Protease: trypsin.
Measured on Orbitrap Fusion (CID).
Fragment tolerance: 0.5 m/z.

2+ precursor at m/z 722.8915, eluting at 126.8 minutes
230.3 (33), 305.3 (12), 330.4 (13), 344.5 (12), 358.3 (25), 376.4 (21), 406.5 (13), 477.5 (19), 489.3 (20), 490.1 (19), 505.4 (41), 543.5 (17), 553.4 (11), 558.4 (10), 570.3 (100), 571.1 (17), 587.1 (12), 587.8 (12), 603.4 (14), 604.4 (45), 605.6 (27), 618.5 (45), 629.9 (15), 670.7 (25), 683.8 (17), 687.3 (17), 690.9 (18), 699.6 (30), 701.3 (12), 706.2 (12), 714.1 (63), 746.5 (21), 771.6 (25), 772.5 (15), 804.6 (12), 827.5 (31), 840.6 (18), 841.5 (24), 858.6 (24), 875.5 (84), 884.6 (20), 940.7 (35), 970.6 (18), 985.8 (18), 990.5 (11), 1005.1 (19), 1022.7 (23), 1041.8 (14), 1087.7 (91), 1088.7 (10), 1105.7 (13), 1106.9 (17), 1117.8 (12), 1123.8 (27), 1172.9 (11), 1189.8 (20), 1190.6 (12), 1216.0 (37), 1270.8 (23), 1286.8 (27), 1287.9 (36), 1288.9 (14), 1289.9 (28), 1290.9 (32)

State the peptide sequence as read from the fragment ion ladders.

Since the precursor at m/z 722.8915 has charge 2+, its neutral mass is 1443.768 Da.

The y ladder begins at 19.018 (water plus a proton) and is read from the C-terminus:
y 570.3: +551.3 = an unread stretch
y 699.6: +129.3 = E
y 827.5: +127.9 = Q
y 940.7: +113.2 = L/I
y 1087.7: +147.0 = F
How far from the last y ion to MH+? 357.1 = Q with the terminal +229.16

b series, N-terminal end first, starting from the mass of a proton (1.007):
b1 358.3: +357.3 = Q with the terminal +229.16
b2 505.4: +147.1 = F
b3 618.5: +113.1 = L/I
b4 746.5: +128.0 = Q
b5 875.5: +129.0 = E
b6 1022.7: +147.2 = F
b7 1123.8: +101.1 = T
b8 1270.8: +147.0 = F
End of the b ladder to MH+ - H2O: 156.0 = R

Peptide matched to the spectrum: [TMT6plex]-QFIQEFTFR, computed mass 1443.771 Da. Note that the steps do not separate L from I.

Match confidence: firm
Identified fragments:
ion	m/z
y2-NH3	305.3
a1	330.4
b1	358.3
a2	477.5
b2	505.4
y4-NH3	553.4
y4	570.3
y4 M+1	571.1
b3	618.5
y5	699.6
prec-H2O++	714.1
b4	746.5
y6	827.5
b5-NH3	858.6
b5	875.5
y7	940.7
b6	1022.7
y8	1087.7
y8 M+1	1088.7
b7-H2O	1105.7
b7	1123.8
b8	1270.8